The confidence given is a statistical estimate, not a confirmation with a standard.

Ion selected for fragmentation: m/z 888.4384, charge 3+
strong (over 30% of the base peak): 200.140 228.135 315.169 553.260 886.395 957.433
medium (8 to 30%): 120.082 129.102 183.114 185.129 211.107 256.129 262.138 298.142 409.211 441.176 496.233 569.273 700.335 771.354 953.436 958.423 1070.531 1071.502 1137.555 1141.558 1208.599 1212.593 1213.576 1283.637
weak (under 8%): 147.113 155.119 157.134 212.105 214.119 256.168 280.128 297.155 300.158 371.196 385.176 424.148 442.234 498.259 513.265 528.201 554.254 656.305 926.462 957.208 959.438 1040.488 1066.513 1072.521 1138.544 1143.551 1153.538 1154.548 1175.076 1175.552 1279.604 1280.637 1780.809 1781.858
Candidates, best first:
- NLSPNGGDKPTGELAAAIADAFGSFDK (confident, 99%)
Mods: none; Molecular formula: C116H179N31O41; Monoisotopic mass: 2662.2875 Da; Error: +2.2 ppm; Explained intensity: 77%; Bond coverage: 16 of 26; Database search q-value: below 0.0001; Protein match: Superoxide dismutase [Fe] (sodB, P9WGE7); Residues: 82-108; Stretches of unproven order: N1-L2, P4-G12, E13-L14
Assigned peaks: 120.082 (imm F) | 129.102 (y1-H2O) | 147.113 (y1) | 157.134 (LA-CO internal) | 185.129 (LA internal) | 200.140 (a2) | 211.107 (b2-NH3) | 212.105 (PN internal) | 214.119 (AAA internal) | 228.135 (b2) | 256.129 (PTG internal) | 256.168 (LAA internal) | 262.138 (y2) | 297.155 (b3-H2O) | 298.142 (b3-NH3) | 300.158 (GEL internal) | 315.169 (b3) | 371.196 (GELA internal) | 385.176 (PTGE internal) | 409.211 (y3) | 441.176 (PNGGD internal) | 442.234 (DKPT internal) | 496.233 (y4) | 498.259 (PTGEL internal) | 553.260 (y5) | 569.273 (PNGGDK internal) | 700.335 (y6) | 771.354 (y7) | 886.395 (y8) | 957.433 (y9) | 1070.531 (y10) | 1138.544 (b12) | 1141.558 (y11) | 1175.076 (y24²⁺) | 1212.593 (y12) | 1283.637 (y13)

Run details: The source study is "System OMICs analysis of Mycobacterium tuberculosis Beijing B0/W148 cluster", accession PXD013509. The sample originates from Mycobacterium tuberculosis. Sample details: material: cells; medium: Middlebrook 7H9 with OADC; extract: whole-cell lysate, in-gel trypsin digest. The protease used was trypsin. Instrument used: Q Exactive.